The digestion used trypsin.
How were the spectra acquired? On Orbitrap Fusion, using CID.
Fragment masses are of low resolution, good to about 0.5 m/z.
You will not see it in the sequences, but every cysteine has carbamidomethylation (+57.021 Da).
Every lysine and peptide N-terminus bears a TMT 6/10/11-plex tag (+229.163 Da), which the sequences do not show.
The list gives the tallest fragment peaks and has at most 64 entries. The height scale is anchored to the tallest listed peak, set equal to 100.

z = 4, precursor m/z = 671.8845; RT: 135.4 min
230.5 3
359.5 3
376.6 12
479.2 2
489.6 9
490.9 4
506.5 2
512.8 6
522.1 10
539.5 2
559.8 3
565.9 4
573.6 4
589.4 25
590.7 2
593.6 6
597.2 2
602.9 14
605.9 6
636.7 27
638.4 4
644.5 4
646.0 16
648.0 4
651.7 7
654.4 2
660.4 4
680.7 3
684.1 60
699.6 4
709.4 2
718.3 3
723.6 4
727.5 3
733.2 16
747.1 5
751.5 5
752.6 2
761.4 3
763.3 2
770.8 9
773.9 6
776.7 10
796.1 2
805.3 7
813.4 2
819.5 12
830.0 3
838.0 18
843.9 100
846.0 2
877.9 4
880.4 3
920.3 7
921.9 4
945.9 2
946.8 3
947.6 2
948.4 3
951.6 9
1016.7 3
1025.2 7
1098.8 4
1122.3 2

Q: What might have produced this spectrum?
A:
1. EFVISDRKELEEDFIK	0.99

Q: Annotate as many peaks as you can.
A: y2 +IK 489.6 | y3 +F 636.7 | y4 +D 751.5 | y9++ 805.3 | y10+++ +R 589.4 | b2 +EF 506.5 | b9+++ 522.1 | b13++ 1025.2 | b13+++ 684.1 | b14++ +F 1098.8 | y4++ or y1 376.6 | y4 isotope 752.6

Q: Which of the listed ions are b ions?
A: b2, b9, b13 and b14.

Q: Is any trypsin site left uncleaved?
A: Yes, 2: after R7 and K8.